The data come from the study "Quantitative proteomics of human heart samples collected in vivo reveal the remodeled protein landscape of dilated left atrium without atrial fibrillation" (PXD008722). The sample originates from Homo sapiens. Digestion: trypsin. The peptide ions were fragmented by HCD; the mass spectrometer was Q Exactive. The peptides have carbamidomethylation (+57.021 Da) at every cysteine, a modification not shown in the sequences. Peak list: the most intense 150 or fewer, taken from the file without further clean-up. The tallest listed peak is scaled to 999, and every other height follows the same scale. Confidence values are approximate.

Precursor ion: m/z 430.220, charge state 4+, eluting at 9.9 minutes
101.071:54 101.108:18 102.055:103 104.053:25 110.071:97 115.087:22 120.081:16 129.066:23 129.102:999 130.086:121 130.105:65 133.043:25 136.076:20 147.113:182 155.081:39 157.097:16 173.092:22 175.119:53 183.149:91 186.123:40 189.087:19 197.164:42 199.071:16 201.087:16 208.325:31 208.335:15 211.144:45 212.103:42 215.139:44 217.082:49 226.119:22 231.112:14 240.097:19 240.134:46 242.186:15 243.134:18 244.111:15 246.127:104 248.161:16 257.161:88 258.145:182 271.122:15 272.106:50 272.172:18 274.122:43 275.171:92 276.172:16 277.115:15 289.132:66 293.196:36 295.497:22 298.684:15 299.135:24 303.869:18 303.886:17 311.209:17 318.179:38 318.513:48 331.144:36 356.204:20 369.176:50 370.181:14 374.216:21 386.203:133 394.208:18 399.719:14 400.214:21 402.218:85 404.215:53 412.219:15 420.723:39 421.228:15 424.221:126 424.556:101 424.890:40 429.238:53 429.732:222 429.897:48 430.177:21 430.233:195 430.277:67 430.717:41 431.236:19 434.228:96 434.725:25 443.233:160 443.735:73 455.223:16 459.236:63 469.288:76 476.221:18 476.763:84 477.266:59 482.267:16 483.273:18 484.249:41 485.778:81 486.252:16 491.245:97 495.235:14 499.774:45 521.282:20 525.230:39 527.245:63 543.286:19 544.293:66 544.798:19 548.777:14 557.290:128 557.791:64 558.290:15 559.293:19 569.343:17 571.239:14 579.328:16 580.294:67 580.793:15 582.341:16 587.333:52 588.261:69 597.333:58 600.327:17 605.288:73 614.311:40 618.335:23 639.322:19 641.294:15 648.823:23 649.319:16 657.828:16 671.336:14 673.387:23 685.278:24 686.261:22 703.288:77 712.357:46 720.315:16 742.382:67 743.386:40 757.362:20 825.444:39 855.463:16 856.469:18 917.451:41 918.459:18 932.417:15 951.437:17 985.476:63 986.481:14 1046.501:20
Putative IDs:
1. KCIGKPGGSLDNSEQK [0.99]
Elemental formula: C70H120N22O26S
Calculated mass: 1716.8465 Da
Share of listed intensity explained: 50%
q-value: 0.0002
From protein: Mitochondrial import inner membrane translocase subunit Tim13 (TIMM13, Q9Y5L4)
Position in protein: 49-64
Residues whose order the peaks leave open: K1-C2, P6-G8
Fragment ions: 129.102 -> y1-H2O | 147.113 -> y1 | 258.145 -> y2-NH3 | 443.233 -> b9²⁺ | 386.203 -> y3-H2O | 557.290 -> b11²⁺ | 130.086 -> y1-NH3 | 246.127 -> y4²⁺ | 102.055 -> imm(E) | 491.245 -> y4 | 434.228 -> b9-H2O²⁺ | 275.171 -> y2 | 257.161 -> y2-H2O | 402.218 -> b3 | 703.288 -> y6-NH3 | 605.288 -> y5 | 443.735 -> b9²⁺ isotope | 588.261 -> y5-NH3 | 289.132 -> b2 | 130.105 -> y1-H2O isotope | 557.791 -> b11²⁺ isotope | 459.236 -> b4 | 527.245 -> int PGGSLD | 101.071 -> imm(Q) | 404.215 -> y3 | 587.333 -> b5 | 272.106 -> b2-NH3 | 499.774 -> b10²⁺ | 212.103 -> int PGG | 614.311 -> b12²⁺ | 331.144 -> int CIG | 133.043 -> imm(C(cam)) | 299.135 -> int PGGS | 648.823 -> b13-H2O²⁺ | 101.108 -> a1 | 649.319 -> b13-H2O²⁺ isotope | 657.828 -> b13²⁺ | 276.172 -> y2 isotope | 720.315 -> y6 | 412.219 -> int PGGSL | 271.122 -> b2-H2O | 558.290 -> b11²⁺ 2nd isotope | 399.719 -> b8²⁺ | 548.777 -> b11-NH3²⁺